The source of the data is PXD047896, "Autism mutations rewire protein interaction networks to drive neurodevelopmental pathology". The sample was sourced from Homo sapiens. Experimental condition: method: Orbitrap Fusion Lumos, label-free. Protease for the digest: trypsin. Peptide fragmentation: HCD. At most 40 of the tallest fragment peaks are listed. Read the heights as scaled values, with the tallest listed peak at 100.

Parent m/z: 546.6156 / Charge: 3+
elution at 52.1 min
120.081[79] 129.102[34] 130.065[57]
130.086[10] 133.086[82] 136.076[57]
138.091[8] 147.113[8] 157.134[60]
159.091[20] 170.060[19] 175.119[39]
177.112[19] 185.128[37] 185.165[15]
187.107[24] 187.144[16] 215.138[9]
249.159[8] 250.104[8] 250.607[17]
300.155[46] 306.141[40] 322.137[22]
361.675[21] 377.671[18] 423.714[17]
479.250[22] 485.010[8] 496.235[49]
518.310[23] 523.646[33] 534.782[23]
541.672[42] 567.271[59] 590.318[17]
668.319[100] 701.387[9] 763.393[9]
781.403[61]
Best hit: ALDVGSGSGILTACFAR (90%)
Molecular formula: C70H116N20O23S | Monoisotopic mass: 1636.8243 Da | Error: +0.4 ppm | Matched intensity: 45% | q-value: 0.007 | Species: Homo sapiens | Precursor neutral mass: 1636.825 Da | Stretches of unproven order: A1-L2, V4-I10, C14-A16
Ions assigned: 668.319 [y6]; 120.081 [imm F]; 781.403 [y7]; 157.134 [a2]; 567.271 [y5]; 496.235 [y4]; 300.155 [b3]; 175.119 [y1]; 185.128 [b2]; 187.144 [int LT-CO]; 763.393 [y7-H2O]; 215.138 [int LT]